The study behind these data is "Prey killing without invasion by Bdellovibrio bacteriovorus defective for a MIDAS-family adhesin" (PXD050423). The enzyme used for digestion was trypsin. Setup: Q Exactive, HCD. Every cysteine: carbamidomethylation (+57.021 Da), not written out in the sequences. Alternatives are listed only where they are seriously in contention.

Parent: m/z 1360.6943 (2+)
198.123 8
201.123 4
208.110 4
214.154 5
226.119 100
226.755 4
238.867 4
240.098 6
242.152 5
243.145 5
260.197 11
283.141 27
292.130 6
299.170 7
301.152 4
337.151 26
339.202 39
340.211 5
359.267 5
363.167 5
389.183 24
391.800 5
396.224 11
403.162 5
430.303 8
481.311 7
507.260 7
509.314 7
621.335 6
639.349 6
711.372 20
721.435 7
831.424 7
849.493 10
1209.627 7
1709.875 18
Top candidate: ATQPQLGISDPYQLTEEQYQAVLK
Confidence: 0.90
Monoisotopic mass: 2719.3705 Da | Explained intensity: 45% | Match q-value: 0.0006 | Precursor neutral mass: 2719.374 Da
Fragment assignments:
mz,ion
260.197,y2
283.141,b3-H2O
299.170,internal-QLG
301.152,b3
339.202,internal-PQL
359.267,y3
363.167,internal-YQA
389.183,internal-PYQ
396.224,internal-PQLG
430.303,y4
509.314,internal-PQLGI
621.335,b6-H2O
639.349,b6
721.435,y6
849.493,y7
1709.875,y14